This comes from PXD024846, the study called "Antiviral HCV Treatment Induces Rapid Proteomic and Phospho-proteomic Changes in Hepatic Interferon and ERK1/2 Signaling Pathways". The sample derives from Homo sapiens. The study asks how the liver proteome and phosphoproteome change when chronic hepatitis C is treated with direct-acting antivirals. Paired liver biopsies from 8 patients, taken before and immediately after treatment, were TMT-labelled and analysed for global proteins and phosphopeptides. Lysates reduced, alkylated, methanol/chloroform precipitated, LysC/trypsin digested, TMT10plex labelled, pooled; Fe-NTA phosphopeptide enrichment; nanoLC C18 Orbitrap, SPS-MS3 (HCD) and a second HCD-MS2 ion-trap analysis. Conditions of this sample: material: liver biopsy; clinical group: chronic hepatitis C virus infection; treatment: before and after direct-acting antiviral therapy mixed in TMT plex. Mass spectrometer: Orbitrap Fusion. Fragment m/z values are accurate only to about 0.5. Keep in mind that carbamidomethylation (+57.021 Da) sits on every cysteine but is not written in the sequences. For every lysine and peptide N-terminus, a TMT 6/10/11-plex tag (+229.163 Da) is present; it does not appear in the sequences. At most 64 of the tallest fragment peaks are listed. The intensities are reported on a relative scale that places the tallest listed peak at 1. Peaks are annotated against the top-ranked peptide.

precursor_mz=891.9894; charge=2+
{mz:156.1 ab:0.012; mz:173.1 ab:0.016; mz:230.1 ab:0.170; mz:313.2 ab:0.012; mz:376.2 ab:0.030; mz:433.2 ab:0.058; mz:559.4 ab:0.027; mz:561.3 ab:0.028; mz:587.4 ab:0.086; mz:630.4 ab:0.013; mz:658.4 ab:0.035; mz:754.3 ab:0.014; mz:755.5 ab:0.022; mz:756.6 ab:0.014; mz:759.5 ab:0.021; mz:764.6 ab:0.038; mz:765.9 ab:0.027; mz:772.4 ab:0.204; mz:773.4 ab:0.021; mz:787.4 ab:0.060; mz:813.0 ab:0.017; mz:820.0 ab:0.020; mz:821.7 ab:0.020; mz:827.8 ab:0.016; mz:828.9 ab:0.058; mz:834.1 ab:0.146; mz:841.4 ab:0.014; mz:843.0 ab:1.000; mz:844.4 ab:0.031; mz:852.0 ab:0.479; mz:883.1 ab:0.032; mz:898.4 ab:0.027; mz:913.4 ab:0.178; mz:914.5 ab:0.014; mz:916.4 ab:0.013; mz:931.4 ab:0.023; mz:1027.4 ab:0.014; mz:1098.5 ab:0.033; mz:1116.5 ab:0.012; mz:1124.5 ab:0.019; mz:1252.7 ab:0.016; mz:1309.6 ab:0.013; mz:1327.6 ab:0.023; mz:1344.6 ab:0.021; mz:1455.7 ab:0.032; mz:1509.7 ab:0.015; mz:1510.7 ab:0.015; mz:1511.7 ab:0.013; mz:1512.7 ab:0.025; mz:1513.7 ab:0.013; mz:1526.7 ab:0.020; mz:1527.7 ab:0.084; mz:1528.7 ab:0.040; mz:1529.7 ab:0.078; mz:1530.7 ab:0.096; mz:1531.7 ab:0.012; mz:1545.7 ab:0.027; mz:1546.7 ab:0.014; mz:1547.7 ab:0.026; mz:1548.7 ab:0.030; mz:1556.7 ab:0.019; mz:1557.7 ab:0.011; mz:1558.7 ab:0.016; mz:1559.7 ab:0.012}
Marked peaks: 376.2: y1, 433.2: y2, 561.3: y3, 772.4: y5, 587.4: b1, 658.4: b2, 787.4: b3, 844.4: b4, 755.5: y5-NH3, 841.4: y6-H3PO4, 898.4: y7-H3PO4, 1027.4: y8-H3PO4, 1098.5: y9-H3PO4, 913.4: b5-H3PO4, 1124.5: b7-H3PO4, 1252.7: b8-H3PO4, 1309.6: b9-H3PO4, 559.4: a1, 630.4: a2, 759.5: a3, 843.0: precursor-H3PO4²⁺, 883.1: precursor-H2O²⁺, 756.6: y5-NH3 M+1, 773.4: y5 M+1, 914.5: b5-H3PO4 M+1
Candidates, best first:
1) KAEGS(ph)PNQGK	99%
Calculated monoisotopic mass: 1781.9645 Da
Bonds covered: 8 of 9
Protein: Ribosome-binding protein 1 (RRBP1, Q9P2E9)
Position in protein: 579-588
Taxon: Homo sapiens